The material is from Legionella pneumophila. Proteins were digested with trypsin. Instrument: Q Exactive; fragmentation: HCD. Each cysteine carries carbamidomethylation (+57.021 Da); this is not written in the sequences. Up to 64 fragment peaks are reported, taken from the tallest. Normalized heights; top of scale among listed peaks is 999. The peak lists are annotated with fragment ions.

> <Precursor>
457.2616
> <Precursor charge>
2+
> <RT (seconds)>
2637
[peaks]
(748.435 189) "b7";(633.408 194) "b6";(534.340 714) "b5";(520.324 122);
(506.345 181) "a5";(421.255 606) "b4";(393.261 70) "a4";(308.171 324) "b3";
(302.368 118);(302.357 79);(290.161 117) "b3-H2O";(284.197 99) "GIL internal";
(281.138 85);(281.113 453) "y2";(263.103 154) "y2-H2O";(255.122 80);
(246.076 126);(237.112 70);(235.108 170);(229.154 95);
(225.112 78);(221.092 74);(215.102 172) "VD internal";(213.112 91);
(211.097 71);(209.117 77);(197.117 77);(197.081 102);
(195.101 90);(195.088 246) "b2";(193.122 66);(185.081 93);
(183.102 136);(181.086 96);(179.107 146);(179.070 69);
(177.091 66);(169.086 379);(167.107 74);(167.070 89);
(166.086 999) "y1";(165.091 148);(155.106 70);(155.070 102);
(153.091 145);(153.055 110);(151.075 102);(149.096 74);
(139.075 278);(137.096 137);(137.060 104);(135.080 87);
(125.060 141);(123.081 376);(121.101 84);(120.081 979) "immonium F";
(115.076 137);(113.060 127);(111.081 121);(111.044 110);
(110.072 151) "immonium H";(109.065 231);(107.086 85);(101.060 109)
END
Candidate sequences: {"HGILIVDF": "99%"}
Mods: none | Formula: C44H68N10O11 | Share of listed intensity explained: 50% | Cleavages seen: 6 of 7 | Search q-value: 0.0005 | Peptide ends: one end was not made by the enzyme | Order not fixed by the main ion series: H1-G2